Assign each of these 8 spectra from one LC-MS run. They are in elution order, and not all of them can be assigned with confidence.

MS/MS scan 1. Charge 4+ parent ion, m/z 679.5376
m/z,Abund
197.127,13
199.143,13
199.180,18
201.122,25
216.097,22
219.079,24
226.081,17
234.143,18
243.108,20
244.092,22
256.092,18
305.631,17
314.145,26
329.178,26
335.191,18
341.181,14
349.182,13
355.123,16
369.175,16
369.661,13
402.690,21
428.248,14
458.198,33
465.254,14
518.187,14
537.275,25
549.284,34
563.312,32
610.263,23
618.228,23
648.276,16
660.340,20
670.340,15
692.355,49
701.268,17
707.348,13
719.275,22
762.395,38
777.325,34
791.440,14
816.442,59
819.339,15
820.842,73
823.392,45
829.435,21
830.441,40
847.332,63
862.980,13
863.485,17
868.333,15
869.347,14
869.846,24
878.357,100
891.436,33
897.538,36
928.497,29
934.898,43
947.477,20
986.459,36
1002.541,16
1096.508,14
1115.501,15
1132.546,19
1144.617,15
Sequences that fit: {"GREDC[Carbamidomethyl]TQIN[Deamidated]SGNYWNDRPC[Carbamidomethyl]TDR": "probable, 90%"}
Formula: C108H163N37O42S2; Theoretical neutral mass: 2714.1198 Da; Precursor mass error: +0.6 ppm; Bond coverage: 9 of 21; Precursor neutral mass: 2714.121 Da
Labelled peaks: 648.28 y5, 402.69 y6++, 777.33 y12++, 820.84 y13++, 878.36 y14++, 934.90 y15++, 458.20 b4, 618.23 b5, 719.28 b6, 847.33 b7, 869.35 y14-H2O++, 869.85 y14-NH3++, 701.27 b6-H2O, 819.34 a7

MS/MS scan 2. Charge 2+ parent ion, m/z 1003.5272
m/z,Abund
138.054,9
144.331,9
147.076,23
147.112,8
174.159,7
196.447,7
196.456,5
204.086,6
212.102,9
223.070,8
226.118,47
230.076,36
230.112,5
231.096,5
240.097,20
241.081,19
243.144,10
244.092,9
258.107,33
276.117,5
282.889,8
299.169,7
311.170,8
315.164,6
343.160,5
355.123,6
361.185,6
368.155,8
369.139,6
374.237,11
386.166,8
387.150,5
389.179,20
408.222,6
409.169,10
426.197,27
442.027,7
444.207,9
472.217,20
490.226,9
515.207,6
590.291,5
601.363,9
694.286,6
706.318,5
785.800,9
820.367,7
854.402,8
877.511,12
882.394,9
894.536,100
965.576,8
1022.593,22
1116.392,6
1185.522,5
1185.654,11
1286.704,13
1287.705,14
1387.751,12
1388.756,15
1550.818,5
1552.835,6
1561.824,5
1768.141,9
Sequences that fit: {"TGAPQYTTYGAPPVNLNIK selected as M+1": "secure, 99%"}
Formula: C91H141N23O28; Theoretical neutral mass: 2004.0316 Da; Bond coverage: 11 of 18; Precursor neutral mass: 2005.040 Da (M+1 peak)
Labelled peaks: 147.11 y1, 374.24 y3, 601.36 y5, 894.54 y8, 965.58 y9, 1022.59 y10, 1185.65 y11, 1286.70 y12, 1387.75 y13, 1550.82 y14, 230.11 b3, 877.51 y8-NH3, 212.10 b3-H2O, 226.12 internal GAP, 311.17 internal PVN, 389.18 internal PQY, 408.22 internal PPVN, 490.23 internal PQYT, 1287.71 y12 isotope, 1388.76 y13 isotope

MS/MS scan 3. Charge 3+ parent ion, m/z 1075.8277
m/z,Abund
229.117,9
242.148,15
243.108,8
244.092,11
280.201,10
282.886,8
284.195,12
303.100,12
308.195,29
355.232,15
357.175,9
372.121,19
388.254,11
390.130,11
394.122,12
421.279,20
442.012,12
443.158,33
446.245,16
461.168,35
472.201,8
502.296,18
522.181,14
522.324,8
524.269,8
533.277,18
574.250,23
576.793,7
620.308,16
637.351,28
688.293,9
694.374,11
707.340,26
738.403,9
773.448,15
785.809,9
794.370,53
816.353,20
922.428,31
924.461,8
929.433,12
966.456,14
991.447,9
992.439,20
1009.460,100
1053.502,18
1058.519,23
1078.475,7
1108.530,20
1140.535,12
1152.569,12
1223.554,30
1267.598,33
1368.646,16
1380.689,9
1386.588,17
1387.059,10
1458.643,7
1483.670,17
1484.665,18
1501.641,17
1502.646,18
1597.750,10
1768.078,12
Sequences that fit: {"SEPPIITGDTEEVDLQDYDVSQSSSSGGR[Deamidated]R": "favoured, 80%", "SEPPIITGDTEEVDLQDYDVSQSSSSGGRR[Deamidated]": "outside chance, 10%"}
Same sequence; the site is what is uncertain.
Precursor neutral mass: 3224.461 Da
Labelled peaks (best match): 446.25 y4, 533.28 y5, 620.31 y6, 707.34 y7, 794.37 y8, 922.43 y9, 1009.46 y10, 1108.53 y11, 1223.55 y12, 1501.64 y14, 524.27 b5, 637.35 b6, 738.40 b7, 1140.54 b11, 1368.65 b13, 1483.67 b14, 991.45 y10-H2O, 992.44 y10-NH3, 229.12 internal EV, 242.15 internal LQ, 244.09 internal QD, 308.20 internal PPI, 357.18 internal DLQ, 394.12 internal DYD, 421.28 internal PPII, 472.20 internal DLQD, 522.18 internal QDYD, 522.32 internal PPIIT, 1484.67 b14 isotope, 1502.65 y14 isotope

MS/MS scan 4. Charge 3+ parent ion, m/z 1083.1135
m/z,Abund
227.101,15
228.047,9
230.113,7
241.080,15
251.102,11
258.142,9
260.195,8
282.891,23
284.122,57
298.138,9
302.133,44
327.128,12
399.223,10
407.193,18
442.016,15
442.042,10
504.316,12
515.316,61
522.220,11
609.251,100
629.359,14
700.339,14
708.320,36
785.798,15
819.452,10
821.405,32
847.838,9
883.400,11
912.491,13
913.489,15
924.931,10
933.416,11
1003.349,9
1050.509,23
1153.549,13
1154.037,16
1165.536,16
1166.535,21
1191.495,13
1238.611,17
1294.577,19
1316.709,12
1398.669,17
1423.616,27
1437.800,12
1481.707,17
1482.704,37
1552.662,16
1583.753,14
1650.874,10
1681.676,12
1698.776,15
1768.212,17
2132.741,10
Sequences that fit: {"DSVIDDDKTSDMDQEEEEDTQLVSDMEK selected as M+1": "probable, 90%"}
Formula: C128H204N32O62S2; Theoretical neutral mass: 3245.3235 Da; Bond coverage: 12 of 27; Precursor neutral mass: 3246.319 Da (M+1 peak)
Labelled peaks: 407.19 y3, 522.22 y4, 609.25 y5, 708.32 y6, 821.41 y7, 1050.51 y9, 1165.54 y10, 1294.58 y11, 1423.62 y12, 1552.66 y13, 302.13 b3, 1191.50 b11, 847.84 b15++, 258.14 y2-H2O, 284.12 b3-H2O, 230.11 internal TQ, 1166.54 y10 isotope

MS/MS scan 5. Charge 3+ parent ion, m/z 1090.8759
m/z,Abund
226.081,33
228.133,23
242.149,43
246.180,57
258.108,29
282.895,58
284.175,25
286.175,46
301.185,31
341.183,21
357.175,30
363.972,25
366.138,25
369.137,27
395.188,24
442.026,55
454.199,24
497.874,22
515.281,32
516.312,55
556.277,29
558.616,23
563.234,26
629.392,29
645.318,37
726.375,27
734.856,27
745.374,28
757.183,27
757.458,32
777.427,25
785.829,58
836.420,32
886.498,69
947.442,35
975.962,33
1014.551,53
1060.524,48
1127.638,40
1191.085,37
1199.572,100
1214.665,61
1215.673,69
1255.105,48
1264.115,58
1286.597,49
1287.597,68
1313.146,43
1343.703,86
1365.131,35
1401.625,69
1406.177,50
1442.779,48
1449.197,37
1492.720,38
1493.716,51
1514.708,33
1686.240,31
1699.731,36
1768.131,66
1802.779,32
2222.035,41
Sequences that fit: {"LATSSNAVENASQHASMQVESLQEQLNGVVK selected as M+1": "probable, 85%"}
Formula: C135H225N41O51S; Theoretical neutral mass: 3268.5994 Da; Bond coverage: 13 of 30; Precursor neutral mass: 3269.606 Da (M+1 peak)
Labelled peaks: 246.18 y2, 516.31 y5, 629.39 y6, 757.46 y7, 886.50 y8, 1014.55 y9, 1127.64 y10, 1214.67 y11, 1343.70 y12, 1442.78 y13, 1313.15 y24++, 1449.20 y27++, 1492.72 y28++, 286.18 b3, 645.32 b7, 1255.11 y23-NH3++, 556.28 b6-H2O, 726.38 b8-H2O, 357.18 internal QVE, 1215.67 y11 isotope

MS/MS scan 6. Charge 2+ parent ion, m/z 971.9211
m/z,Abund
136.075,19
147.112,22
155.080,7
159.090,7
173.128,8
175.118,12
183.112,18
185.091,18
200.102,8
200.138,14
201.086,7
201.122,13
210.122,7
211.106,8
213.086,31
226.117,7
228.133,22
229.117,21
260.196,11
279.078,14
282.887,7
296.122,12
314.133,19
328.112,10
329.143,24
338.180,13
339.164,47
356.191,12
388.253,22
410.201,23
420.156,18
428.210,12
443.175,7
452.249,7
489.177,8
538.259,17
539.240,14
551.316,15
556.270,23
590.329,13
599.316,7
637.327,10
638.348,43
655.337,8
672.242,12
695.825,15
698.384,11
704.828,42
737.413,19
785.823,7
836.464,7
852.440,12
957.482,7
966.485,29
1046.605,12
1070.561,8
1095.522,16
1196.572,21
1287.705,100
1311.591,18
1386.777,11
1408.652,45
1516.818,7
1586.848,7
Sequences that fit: unassigned
Precursor neutral mass: 1941.828 Da

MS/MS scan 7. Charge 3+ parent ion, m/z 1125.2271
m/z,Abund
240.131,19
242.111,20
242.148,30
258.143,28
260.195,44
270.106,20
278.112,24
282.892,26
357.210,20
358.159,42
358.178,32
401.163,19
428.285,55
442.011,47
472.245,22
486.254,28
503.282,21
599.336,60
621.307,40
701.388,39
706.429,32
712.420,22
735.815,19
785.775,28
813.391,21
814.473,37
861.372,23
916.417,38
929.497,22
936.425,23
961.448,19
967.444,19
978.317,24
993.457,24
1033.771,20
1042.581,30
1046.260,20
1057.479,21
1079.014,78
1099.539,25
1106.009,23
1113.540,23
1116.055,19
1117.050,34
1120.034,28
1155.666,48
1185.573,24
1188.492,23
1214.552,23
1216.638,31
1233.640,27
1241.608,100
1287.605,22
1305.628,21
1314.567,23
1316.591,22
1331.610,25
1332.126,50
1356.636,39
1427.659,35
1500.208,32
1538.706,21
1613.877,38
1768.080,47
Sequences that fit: {"LKDELISTTNTPPMYLQADPEHFDLQDLK selected as M+1": "probable, 90%"}
Formula: C150H234N36O50S; Theoretical neutral mass: 3371.6595 Da; Bond coverage: 11 of 28; Precursor neutral mass: 3372.659 Da (M+1 peak)
Labelled peaks: 260.20 y2, 503.28 y4, 1241.61 y10, 621.31 y10++, 1356.64 y11, 1427.66 y12, 1079.01 y18++, 1287.61 y22++, 357.21 b3, 486.25 b4, 599.34 b5, 712.42 b6, 1216.64 b11, 1538.71 y13-NH3, 1500.21 y26-NH3++, 358.16 internal DEL

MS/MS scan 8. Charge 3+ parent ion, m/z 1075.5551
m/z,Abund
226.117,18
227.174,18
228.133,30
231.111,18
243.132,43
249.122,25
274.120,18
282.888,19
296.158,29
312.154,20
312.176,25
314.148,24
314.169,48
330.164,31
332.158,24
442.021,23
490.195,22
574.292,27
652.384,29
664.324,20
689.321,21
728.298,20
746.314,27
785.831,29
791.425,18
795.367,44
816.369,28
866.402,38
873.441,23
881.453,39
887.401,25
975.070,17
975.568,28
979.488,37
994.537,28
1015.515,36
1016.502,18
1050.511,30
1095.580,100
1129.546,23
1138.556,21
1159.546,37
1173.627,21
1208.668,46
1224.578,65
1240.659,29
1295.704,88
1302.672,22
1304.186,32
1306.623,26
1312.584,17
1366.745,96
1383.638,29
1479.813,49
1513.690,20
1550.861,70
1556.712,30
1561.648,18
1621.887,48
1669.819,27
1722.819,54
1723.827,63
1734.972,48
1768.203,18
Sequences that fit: {"TDIC[Carbamidomethyl]QGALGDC[Carbamidomethyl]WLLAAIASLTLNDNLLHR": "probable, 90%"}
Formula: C139H226N40O44S2; Theoretical neutral mass: 3223.6118 Da; Precursor mass error: +9.8 ppm; Bond coverage: 16 of 28; Precursor neutral mass: 3223.643 Da
Labelled peaks: 312.18 y2, 652.38 y5, 881.45 y7, 994.54 y8, 1095.58 y9, 1208.67 y10, 1295.70 y11, 1366.75 y12, 1479.81 y13, 1550.86 y14, 1621.89 y15, 1734.97 y16, 1304.19 y24++, 330.16 b3, 490.20 b4, 746.31 b7, 312.15 b3-H2O, 728.30 b7-H2O

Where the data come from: organism=Sparus aurata. Recorded for this sample: material: skin mucus; treatment: hypoxia. Cleavage enzyme: trypsin. Instrument = Q Exactive.